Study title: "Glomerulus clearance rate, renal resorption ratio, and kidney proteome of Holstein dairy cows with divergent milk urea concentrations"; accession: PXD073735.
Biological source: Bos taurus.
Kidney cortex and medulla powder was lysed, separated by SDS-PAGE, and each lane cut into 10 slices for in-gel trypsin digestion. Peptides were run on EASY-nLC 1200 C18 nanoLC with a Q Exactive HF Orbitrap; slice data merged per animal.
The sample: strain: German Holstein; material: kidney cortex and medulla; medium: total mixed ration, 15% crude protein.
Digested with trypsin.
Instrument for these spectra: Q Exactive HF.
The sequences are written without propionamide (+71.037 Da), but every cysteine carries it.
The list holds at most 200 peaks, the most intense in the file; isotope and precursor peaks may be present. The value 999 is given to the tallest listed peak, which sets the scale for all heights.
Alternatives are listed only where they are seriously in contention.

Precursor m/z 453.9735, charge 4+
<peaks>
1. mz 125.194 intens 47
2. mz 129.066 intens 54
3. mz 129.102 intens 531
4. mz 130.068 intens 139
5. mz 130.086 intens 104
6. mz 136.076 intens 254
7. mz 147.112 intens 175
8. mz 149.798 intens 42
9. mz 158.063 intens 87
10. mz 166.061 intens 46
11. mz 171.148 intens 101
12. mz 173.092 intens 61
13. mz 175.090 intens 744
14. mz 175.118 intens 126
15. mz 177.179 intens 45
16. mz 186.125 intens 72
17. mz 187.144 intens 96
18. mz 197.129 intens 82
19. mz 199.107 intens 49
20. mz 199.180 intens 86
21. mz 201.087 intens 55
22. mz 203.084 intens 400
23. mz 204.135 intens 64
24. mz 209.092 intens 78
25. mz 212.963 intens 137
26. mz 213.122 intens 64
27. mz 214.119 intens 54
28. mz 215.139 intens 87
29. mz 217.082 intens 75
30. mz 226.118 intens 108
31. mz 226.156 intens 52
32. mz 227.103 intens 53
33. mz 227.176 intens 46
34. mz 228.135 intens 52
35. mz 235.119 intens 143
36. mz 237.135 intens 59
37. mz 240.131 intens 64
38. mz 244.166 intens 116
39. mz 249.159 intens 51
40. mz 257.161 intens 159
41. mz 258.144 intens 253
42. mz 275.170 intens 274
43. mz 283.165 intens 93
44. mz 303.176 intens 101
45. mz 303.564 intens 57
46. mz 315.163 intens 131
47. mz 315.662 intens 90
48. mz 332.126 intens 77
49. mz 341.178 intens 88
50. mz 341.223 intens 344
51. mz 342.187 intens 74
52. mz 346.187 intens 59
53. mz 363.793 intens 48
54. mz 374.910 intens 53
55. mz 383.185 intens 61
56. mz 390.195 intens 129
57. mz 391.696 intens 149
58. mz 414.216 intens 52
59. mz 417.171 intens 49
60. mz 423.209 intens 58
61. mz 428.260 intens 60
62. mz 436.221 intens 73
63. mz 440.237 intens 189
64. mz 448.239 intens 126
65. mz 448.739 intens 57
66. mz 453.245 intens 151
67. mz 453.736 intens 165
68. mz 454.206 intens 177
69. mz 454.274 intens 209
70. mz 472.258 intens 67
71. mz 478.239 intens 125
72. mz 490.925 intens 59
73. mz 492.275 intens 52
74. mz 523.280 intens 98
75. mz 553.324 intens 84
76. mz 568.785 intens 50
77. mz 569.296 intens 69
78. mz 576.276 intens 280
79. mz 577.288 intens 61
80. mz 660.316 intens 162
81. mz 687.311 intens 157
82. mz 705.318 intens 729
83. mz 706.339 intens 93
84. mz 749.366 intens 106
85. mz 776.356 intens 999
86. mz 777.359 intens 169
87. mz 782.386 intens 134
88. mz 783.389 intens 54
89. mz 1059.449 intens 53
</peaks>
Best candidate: KVETSDEEINDLHQR 0.90
Elemental formula: C74H121N23O30
Monoisotopic mass: 1811.8650 Da
Error: -0.0 ppm
Bonds covered: 7 of 14
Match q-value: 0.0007
Protein match: Epoxide hydrolase 1 (EPHX1, A0A3Q1M9R4)
Residues: 111-125
Taxon: Bos taurus
Measured neutral mass: 1811.865 Da
Termini: one end was not made by the enzyme
Interpreted peaks:
y1 175.118
y2 303.176
y6-17(2+) 383.185
y6(2+) 391.696
y3-17 423.209
y3 440.237
y7(2+) 448.239
y7(2+) iso1 448.739
y4 553.324
y9(2+) 577.288
b6 660.316
y6 782.386
y6 iso1 783.389